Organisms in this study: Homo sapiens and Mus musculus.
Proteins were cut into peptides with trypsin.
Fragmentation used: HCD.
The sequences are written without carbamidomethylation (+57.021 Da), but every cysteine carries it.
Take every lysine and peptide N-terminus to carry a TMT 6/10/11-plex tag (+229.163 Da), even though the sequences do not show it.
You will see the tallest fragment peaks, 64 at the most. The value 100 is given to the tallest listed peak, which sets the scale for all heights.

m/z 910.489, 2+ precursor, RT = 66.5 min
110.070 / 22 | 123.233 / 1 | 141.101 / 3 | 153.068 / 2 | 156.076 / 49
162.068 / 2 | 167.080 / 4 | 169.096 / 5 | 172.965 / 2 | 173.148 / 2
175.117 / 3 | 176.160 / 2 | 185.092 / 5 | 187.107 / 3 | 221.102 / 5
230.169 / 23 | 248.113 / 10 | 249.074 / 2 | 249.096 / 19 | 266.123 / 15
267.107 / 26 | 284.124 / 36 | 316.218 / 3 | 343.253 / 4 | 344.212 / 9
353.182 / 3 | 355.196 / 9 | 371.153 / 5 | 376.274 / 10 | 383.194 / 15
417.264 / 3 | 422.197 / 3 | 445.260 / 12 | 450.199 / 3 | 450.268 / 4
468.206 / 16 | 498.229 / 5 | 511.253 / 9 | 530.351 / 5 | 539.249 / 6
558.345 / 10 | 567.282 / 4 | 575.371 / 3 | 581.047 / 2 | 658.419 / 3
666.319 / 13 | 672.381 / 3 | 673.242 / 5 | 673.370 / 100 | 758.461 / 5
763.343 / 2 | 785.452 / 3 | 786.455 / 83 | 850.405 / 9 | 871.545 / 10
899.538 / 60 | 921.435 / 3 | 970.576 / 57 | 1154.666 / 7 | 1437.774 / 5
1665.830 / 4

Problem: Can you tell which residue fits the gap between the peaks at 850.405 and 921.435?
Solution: The gap equals 71.030 and corresponds to alanine (A), which has a residue mass of 71.037.

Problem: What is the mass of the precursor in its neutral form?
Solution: A neutral mass of 1818.963 Da follows from (m/z − 1.00728) × 2.

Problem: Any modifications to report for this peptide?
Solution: The answer is no.

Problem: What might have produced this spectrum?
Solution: NTLDLIAPSPADVQH
Estimated confidence: 99%

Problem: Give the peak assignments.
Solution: 156.076 is y1, 498.229 is y4, 666.319 is y6, 850.405 is y8, 921.435 is y9, 344.212 is b1, 445.260 is b2, 558.345 is b3, 673.370 is b4, 786.455 is b5, 899.538 is b6, 970.576 is b7, 1154.666 is b9, 1437.774 is b12, 266.123 is y2-18, 267.107 is y2-17, 316.218 is a1, 417.264 is a2, 530.351 is a3, 758.461 is a5, 871.545 is a6, 141.101 is internal AP-28, 167.080 is internal PS-18, 169.096 is internal AP, 185.092 is internal PS, 284.124 is internal PAD, 353.182 is internal APSP, 371.153 is internal SPAD, 383.194 is internal PADV, 468.206 is internal PSPAD, 511.253 is internal PADVQ, 110.070 is imm. H, 230.169 is whole tag

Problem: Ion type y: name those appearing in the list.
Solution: y1, y4, y6, y8 and y9.

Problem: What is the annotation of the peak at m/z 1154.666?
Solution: The ion observed at m/z 1154.666 is b9. It represents the first 9 residues (NTLDLIAPS), charge 1+.

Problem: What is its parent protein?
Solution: 1-phosphatidylinositol 4,5-bisphosphate phosphodiesterase delta-1 (Plcd1, Q8R3B1, Mus musculus), residues 106 to 120.